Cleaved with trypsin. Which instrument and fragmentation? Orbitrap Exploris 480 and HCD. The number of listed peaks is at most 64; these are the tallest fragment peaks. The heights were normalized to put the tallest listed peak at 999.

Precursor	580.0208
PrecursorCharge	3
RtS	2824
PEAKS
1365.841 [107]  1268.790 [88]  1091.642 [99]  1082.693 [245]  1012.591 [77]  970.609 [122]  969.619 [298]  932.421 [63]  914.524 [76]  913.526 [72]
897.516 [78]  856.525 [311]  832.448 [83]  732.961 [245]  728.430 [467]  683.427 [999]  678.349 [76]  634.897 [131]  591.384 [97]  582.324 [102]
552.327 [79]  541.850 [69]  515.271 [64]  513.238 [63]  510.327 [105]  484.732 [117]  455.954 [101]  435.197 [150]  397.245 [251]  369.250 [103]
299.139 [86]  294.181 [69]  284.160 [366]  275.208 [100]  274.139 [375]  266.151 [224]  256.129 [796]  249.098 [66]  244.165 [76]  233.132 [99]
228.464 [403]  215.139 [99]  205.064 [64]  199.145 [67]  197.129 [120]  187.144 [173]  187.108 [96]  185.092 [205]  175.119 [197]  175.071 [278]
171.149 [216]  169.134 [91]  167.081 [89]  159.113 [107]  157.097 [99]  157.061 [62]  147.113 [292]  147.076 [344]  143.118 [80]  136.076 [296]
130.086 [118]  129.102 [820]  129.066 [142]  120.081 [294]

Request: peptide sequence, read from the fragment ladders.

The precursor, m/z 580.0208 with charge state 3+, has neutral mass 1737.041 Da.

Stepping through the y ions from the C-terminus, beginning from water plus a proton (19.018):
y1 147.113: +128.095 = K
y2 275.208: +128.095 = K
y? 728.430: +453.222 = a gap that this step does not resolve
y? 856.525: +128.095 = K
y? 1082.693: +226.168 = a mass that would fit L/I + L/I
y? 1268.790: +186.097 = a mass that would fit W, or S + V
y? 1365.841: +97.051 = P
Delta (MH+ - last y): 372.21 = a gap that this step does not resolve

Reading the b ions from the N-terminus, with a proton (1.007) as the start:
b2 175.071: +174.064 = a mass that would fit A + C, or S + S
b3 274.139: +99.068 = V

Given the precursor mass, the b ion at 274.139 and the y ion at 1365.841 break bonds that are 99.08 apart: V

Sequence with mass gaps: [174.064 Da]VVP[186.097 Da][226.168 Da]K[453.222 Da]KK.

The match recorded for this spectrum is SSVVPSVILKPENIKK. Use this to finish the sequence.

SS accounts for the 174.064 gap (calc. 174.064).
SV accounts for the 186.097 gap (calc. 186.100).
IL accounts for the 226.168 gap (calc. 226.168).
PENI accounts for the 453.222 gap (calc. 453.222).
Calculated mass 1737.040 Da; observed 1737.041 Da.

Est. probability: 99%
Interpreted peaks:
683.43 → y12++
129.10 → y1-H2O
256.13 → b3-H2O
728.43 → y6
274.14 → b3
284.16 → int(VPS)
147.08 → a2
856.53 → y7
147.11 → y1
175.07 → b2
397.25 → int(PSVI)
1082.69 → y9
732.96 → y13++
266.15 → int(VPS-H2O)
171.15 → int(VV-CO)
185.09 → int(PS)
634.90 → y11++
197.13 → int(VP)
130.09 → y1-NH3
159.11 → int(SV-CO)
1365.84 → y12
510.33 → int(PSVIL)
582.32 → int(PENIK)
275.21 → y2
157.10 → int(PS-CO)
591.38 → y10++
187.11 → int(SV)
169.13 → int(VP-CO)
167.08 → int(PS-H2O)
1268.79 → y11
541.85 → y9++
199.15 → int(VV)
157.06 → b2-H2O